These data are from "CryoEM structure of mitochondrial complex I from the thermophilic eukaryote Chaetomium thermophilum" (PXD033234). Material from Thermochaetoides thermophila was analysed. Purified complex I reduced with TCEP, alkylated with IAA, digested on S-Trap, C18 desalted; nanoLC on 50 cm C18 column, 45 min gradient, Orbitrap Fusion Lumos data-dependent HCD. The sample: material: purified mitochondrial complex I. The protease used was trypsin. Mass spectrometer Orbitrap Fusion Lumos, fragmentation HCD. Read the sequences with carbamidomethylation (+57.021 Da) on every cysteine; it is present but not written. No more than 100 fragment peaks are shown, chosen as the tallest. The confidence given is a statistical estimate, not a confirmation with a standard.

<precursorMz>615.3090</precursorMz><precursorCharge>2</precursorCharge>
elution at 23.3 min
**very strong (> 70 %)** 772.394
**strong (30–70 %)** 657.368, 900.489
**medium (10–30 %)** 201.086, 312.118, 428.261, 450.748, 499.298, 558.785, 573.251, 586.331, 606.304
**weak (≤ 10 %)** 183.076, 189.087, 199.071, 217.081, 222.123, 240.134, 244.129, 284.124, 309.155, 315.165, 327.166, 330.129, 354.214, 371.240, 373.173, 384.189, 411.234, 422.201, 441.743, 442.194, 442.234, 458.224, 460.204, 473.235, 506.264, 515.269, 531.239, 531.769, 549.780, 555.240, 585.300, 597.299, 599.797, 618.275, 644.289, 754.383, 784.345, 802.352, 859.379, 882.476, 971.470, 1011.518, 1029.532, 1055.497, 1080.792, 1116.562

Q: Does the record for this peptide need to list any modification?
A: Yes, record acetylation on the N-terminus.

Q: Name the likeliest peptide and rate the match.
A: [+42.0106]-ASEKDASAGPVR (very high, 99%)

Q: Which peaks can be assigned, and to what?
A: 183.076 b2-H2O; 189.087 int SE-CO; 199.071 int SE-H2O; 201.086 b2; 217.081 int SE; 244.129 int KD; 312.118 b3-H2O; 315.165 int KDA; 330.129 b3; 354.214 y3-NH3; 371.240 y3; 373.173 int EKD; 411.234 y4-NH3; 428.261 y4; 441.743 y9-H2O²⁺; 442.234 y9-NH3²⁺; 450.748 y9²⁺; 458.224 b4; 460.204 int SEKD; 499.298 y5; 506.264 y10-H2O²⁺; 515.269 y10²⁺; 549.780 y11-H2O²⁺; 555.240 b5-H2O; 558.785 y11²⁺; 573.251 b5; 586.331 y6; 606.304 parent-H2O²⁺; 644.289 b6; 657.368 y7; 754.383 y8-H2O; 772.394 y8; 784.345 b8-H2O; 802.352 b8; 859.379 b9; 882.476 y9-H2O; 900.489 y9; 1011.518 y10-H2O; 1029.532 y10; 1055.497 b11; 1116.562 y11

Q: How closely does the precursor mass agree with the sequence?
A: The calculated m/z comes out at 615.3097, for an error of -1.1 ppm.

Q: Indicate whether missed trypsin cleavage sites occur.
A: The missed-cleavage count is 1, with no cut after K4.

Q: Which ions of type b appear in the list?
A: b2, b3, b4, b5, b6, b8, b9 and b11.